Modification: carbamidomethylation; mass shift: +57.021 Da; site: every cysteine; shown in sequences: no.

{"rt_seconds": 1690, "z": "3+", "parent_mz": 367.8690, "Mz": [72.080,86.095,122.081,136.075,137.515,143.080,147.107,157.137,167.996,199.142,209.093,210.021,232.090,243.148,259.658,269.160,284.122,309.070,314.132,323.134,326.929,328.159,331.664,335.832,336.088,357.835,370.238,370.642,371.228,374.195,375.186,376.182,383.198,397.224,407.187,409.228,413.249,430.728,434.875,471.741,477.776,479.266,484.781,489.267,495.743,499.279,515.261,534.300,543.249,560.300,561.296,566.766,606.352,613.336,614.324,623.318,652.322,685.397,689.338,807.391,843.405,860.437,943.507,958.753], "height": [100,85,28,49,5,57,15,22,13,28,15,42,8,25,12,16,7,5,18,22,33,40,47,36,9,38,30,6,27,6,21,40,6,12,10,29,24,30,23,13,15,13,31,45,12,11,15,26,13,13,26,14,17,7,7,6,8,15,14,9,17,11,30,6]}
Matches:
1. AAVK[Carbamyl]EALNDK (0.90)
Modified residues: carbamylation on K4; Elemental formula: C46H80N14O17; Calculated monoisotopic mass: 1100.5826 Da; Matched intensity: 32%; Bond coverage: 6 of 9; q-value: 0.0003; Precursor neutral mass: 1100.585 Da
Ions assigned:
* 72.08 = imm V
* 86.10 = imm L/I
* 143.08 = b2
* 376.18 = y3
* 413.25 = b4
* 430.73 = y7(2+)
* 471.74 = y8-17(2+)
* 489.27 = y4
* 560.30 = y5
* 613.34 = b6
* 689.34 = y6
* 843.41 = y7-17
* 860.44 = y7

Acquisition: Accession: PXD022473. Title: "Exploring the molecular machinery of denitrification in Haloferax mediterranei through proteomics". The sample was prepared from Haloferax mediterranei ATCC 33500. Recorded for this sample: strain: R-4 (ATCC 33500); material: membrane fraction (detergent micelles); genotype: wild type; treatment: anaerobic with 50 mM nitrate (denitrifying); time: 6 days anaerobic incubation; medium: 20% salt water with 0.5% yeast extract; extract: Triton X-100 solubilised membrane proteins; method: reversed-phase peptide LC, positive ESI QTOF, Auto MS/MS. The sample was digested using trypsin. MS2 fragmentation method: CID.